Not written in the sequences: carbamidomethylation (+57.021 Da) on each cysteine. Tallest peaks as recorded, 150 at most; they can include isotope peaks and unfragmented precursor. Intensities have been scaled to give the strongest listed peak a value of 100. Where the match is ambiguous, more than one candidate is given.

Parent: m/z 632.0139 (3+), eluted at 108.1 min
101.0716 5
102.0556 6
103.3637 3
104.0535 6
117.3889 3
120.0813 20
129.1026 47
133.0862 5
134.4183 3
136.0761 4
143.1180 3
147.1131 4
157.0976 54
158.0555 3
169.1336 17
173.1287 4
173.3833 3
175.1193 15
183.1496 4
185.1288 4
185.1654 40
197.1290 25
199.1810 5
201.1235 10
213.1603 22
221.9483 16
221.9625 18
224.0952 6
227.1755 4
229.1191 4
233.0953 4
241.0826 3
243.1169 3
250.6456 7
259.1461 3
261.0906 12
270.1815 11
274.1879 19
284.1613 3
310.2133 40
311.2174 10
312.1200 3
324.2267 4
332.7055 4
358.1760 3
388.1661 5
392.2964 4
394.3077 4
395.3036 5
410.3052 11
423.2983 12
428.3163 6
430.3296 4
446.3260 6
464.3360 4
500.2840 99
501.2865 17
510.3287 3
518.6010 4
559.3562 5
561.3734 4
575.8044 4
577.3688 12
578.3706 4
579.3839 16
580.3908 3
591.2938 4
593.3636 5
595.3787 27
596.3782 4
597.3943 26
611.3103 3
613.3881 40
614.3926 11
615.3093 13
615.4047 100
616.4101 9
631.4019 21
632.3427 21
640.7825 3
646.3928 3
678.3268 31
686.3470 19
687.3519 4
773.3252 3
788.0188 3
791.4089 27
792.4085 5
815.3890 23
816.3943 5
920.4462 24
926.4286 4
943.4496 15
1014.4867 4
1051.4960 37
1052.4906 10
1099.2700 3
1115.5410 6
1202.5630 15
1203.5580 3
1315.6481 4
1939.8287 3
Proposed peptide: (+43.01)-LLPVLLSTAQEADPEVR
Certainty: almost certain, 99%
Elemental formula: C83H140N22O28 | Calculated monoisotopic mass: 1893.0207 Da | Intensity explained: 38% | Cleavages seen: 13 of 16 | Protein match: Importin-4 (IPO4, Q8TEX9) | Location: 900-916 | Protein's organism: Homo sapiens | Observed mass: 1893.020 Da | Order taken from the database: P3-L5, P14-E15
Labelled peaks: [(175.1193, "y1"), (274.1879, "y2"), (500.2840, "y4"), (250.6456, "y4++"), (615.3093, "y5"), (686.3470, "y6"), (815.3890, "y7"), (943.4496, "y8"), (1014.4867, "y9"), (1115.5410, "y10"), (1202.5630, "y11"), (1315.6481, "y12"), (157.0976, "b1"), (270.1815, "b2"), (579.3839, "b5"), (926.4286, "y8-NH3"), (561.3734, "b5-H2O"), (129.1026, "a1"), (310.2133, "int. LPV"), (423.2983, "int. LPVL"), (510.3287, "int. PVLLS"), (101.0716, "immonium Q"), (102.0556, "immonium E"), (311.2174, "int. LPV 13C"), (501.2865, "y4 13C"), (580.3908, "b5 13C"), (687.3519, "y6 13C"), (816.3943, "y7 13C"), (1203.5580, "y11 13C")]

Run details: Taxonomy: Homo sapiens. Peptides were produced with trypsin as the protease. Method used for fragmentation: HCD.